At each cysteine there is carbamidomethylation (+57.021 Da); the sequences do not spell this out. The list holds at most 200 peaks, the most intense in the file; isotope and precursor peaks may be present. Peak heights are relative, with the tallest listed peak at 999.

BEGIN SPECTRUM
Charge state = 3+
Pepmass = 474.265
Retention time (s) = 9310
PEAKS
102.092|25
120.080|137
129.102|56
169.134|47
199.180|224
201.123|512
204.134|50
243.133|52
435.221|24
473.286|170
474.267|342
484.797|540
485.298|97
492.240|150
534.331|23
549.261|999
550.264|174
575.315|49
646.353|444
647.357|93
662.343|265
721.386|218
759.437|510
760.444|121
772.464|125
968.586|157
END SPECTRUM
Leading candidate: KGEIFALLGGSGSGK (confidence 99%)
PTMs: none; Chemical formula: C63H105N17O20; Calculated mass: 1419.7722 Da; Explained intensity: 56%; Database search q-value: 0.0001; Protein match: Spermidine/putrescine import ATP-binding protein PotA (spuF, Q88CK1); Protein positions: 47-61; Species: Pseudomonas putida; Stretches of unproven order: K1-F5, S11-S13, G14-K15
Ions assigned:
- 120.08: imm. F
- 129.10: y1-H2O
- 204.13: y2
- 243.13: int(EI)
- 435.22: y5
- 492.24: y6
- 549.26: y7
- 550.26: y7 iso1
- 575.32: b5
- 646.35: b6
- 647.36: b6 iso1
- 662.34: y8
- 759.44: b7
- 760.44: b7 iso1

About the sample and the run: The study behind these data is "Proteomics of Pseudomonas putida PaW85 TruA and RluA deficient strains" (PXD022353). Sampled organism(s): Pseudomonas putida KT2440. For digestion, trypsin was used. Acquired on LTQ Orbitrap XL.